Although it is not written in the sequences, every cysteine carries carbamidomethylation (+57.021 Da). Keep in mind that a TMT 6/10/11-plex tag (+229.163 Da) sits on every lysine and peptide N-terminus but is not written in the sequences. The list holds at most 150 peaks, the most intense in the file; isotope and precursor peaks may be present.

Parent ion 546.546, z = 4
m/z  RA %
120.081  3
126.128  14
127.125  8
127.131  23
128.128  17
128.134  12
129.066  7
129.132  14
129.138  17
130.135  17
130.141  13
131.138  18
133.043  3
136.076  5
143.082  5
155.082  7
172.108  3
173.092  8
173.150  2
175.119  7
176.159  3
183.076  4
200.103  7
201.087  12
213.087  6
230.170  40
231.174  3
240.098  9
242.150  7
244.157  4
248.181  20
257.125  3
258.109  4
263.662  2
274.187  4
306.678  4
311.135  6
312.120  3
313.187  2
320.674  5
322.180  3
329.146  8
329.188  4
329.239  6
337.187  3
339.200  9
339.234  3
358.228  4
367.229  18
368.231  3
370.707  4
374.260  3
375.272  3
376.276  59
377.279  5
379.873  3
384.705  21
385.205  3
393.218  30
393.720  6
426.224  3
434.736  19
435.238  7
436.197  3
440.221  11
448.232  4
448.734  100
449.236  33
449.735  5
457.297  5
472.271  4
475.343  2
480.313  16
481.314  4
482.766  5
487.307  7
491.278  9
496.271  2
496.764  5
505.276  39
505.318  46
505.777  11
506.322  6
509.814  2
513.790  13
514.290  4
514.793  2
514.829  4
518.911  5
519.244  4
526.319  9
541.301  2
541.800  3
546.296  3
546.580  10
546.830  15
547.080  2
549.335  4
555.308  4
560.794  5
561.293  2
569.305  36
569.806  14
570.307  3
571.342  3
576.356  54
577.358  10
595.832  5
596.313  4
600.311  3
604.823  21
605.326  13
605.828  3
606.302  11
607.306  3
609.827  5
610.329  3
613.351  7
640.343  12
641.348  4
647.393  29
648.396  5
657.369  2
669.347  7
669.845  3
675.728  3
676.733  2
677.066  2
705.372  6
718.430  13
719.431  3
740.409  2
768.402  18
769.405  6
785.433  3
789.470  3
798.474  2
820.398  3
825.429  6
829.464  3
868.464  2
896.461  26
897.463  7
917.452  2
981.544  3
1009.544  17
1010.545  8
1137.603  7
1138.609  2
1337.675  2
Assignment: HLCQQLQAEQAAAEK (99%)
PTMs: only the fixed ones
Calculated mass: 2182.1570 Da
Matched intensity: 74%
Cleavages seen: 14 of 14
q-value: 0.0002
Protein: Nuclear mitotic apparatus protein 1 (NUMA1, Q14980)
Location: 1365-1379
Species: Homo sapiens
Neutral mass: 2182.155 Da
Order not fixed by the main ion series: none
Marked peaks: 376.276 is y1, 505.318 is y2, 576.356 is y3, 647.393 is y4, 718.430 is y5, 367.229 is b1, 480.313 is b2, 640.343 is b3, 320.674 is b3²⁺, 768.402 is b4, 384.705 is b4²⁺, 896.461 is b5, 448.734 is b5²⁺, 1009.544 is b6, 505.276 is b6²⁺, 1137.603 is b7, 569.305 is b7²⁺, 604.823 is b8²⁺, 1337.675 is b9, 669.347 is b9²⁺, 487.307 is y2-H2O, 244.157 is y2-H2O²⁺, 829.464 is y6-NH3, 440.221 is b5-NH3²⁺, 496.271 is b6-H2O²⁺, 496.764 is b6-NH3²⁺, 560.794 is b7-NH3²⁺, 596.313 is b8-NH3²⁺, 339.234 is a1, 740.409 is a4, 868.464 is a5, 981.544 is a6, 143.082 is internal-AA, 172.108 is internal-QA-CO, 173.092 is internal-AE-CO, 183.076 is internal-AE-H2O, 200.103 is internal-QA, 201.087 is internal-AE, 240.098 is internal-EQ-H2O, 242.150 is internal-QL, 257.125 is internal-QQ, 258.109 is internal-EQ, 311.135 is internal-QAE-H2O, 313.187 is internal-LQA, 329.146 is internal-QAE, 133.043 is imm C(cam), 230.170 is cleaved tag, 126.128 is reporter ion, 127.125 is reporter ion, 127.131 is reporter ion, 128.128 is reporter ion, 128.134 is reporter ion, 129.132 is reporter ion, 129.138 is reporter ion, 130.135 is reporter ion, 130.141 is reporter ion, 131.138 is reporter ion, 231.174 is cleaved tag 13C, 368.231 is b1 13C, 377.279 is y1 13C, 385.205 is b4²⁺ 13C, 449.236 is b5²⁺ 13C, 449.735 is b5²⁺ 13C2, 481.314 is b2 13C, 505.777 is b6²⁺ 13C, 506.322 is y2 13C, 561.293 is b7-NH3²⁺ 13C, 569.806 is b7²⁺ 13C, 570.307 is b7²⁺ 13C2, 577.358 is y3 13C, 605.326 is b8²⁺ 13C, 605.828 is b8²⁺ 13C2, 641.348 is b3 13C, 648.396 is y4 13C, 669.845 is b9²⁺ 13C, 719.431 is y5 13C, 769.405 is b4 13C, 897.463 is b5 13C, 1010.545 is b6 13C, 1138.609 is b7 13C

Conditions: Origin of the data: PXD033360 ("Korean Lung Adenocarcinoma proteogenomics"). The sample was sourced from Homo sapiens. Digest: trypsin. Instrument = Q Exactive; fragmentation = HCD.